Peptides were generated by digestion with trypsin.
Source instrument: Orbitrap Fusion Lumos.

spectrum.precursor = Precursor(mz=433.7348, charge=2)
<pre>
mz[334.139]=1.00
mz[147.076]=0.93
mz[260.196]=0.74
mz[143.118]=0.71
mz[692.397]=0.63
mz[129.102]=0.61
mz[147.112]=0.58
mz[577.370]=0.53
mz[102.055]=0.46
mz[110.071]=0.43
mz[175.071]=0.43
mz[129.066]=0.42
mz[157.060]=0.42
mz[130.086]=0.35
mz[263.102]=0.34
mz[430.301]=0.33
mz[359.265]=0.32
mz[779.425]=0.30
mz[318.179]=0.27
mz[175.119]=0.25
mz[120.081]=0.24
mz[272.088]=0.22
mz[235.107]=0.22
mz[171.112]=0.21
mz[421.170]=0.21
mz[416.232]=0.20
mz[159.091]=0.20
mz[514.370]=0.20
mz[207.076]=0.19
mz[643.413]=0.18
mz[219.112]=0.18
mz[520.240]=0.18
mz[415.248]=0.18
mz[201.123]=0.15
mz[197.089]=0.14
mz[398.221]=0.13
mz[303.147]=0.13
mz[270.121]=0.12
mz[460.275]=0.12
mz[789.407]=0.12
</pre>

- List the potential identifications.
  SSDFAVLK (0.99)

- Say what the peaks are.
  120.081 is imm(F) | 129.102 is y1-H2O | 130.086 is y1-NH3 | 143.118 is internal-AV-CO | 147.076 is a2 | 147.112 is y1 | 157.060 is b2-H2O | 171.112 is internal-AV | 175.071 is b2 | 219.112 is internal-FA | 235.107 is internal-DF-CO | 260.196 is y2 | 263.102 is internal-DF | 272.088 is b3-H2O | 318.179 is internal-FAV | 334.139 is internal-DFA | 359.265 is y3 | 421.170 is internal-SDFA | 430.301 is y4 | 577.370 is y5 | 692.397 is y6 | 779.425 is y7

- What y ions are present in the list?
  y1, y2, y3, y4, y5, y6 and y7.

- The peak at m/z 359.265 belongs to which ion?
  The peak at m/z 359.265 is the ion y3, which here means the last 3 residues (VLK), charge 1+.